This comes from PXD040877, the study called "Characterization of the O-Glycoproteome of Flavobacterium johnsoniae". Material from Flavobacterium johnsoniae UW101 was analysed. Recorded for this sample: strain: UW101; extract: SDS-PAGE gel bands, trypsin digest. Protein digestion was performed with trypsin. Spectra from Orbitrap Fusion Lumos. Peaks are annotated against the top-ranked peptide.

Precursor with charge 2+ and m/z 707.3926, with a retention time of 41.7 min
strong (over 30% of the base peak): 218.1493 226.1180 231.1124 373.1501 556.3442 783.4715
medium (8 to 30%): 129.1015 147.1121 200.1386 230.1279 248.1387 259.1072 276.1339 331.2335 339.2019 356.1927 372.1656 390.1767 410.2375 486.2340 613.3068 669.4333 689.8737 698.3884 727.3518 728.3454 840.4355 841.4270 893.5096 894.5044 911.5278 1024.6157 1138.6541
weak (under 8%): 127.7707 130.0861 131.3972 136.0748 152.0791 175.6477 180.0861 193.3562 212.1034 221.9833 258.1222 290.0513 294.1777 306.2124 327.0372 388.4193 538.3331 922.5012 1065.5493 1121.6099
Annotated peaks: y1 +K (147.1121); y2 +A (218.1493); y3 +I (331.2335); y5 +PQ (556.3442); y6 +L (669.4333); y7 +N (783.4715); y8 +Q (911.5278); y9 +L (1024.6157); y10 +N (1138.6541); b2 +QF (276.1339); b3 +N (390.1767); y1-H2O (129.1015); y1-NH3 (130.0861); y2-H2O (200.1386); y8-NH3 (894.5044); b2-H2O (258.1222); b2-NH3 (259.1072); b3-H2O (372.1656); b3-NH3 (373.1501); b4-NH3 (486.2340); b5-H2O (613.3068); b6-H2O (727.3518); b7-H2O (840.4355); b7-NH3 (841.4270); b9-H2O (1065.5493); a2 (248.1387); parent-H2O++ (698.3884); internal PQ (226.1180); internal LPQ (339.2019); internal NLQ (356.1927); internal PQIA (410.2375)
Proposed sequence: QFNLQNLPQIAK (prob. 99%)
Modifications: none; Calculated monoisotopic mass: 1412.7776 Da; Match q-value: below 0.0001; Taxon: Flavobacterium johnsoniae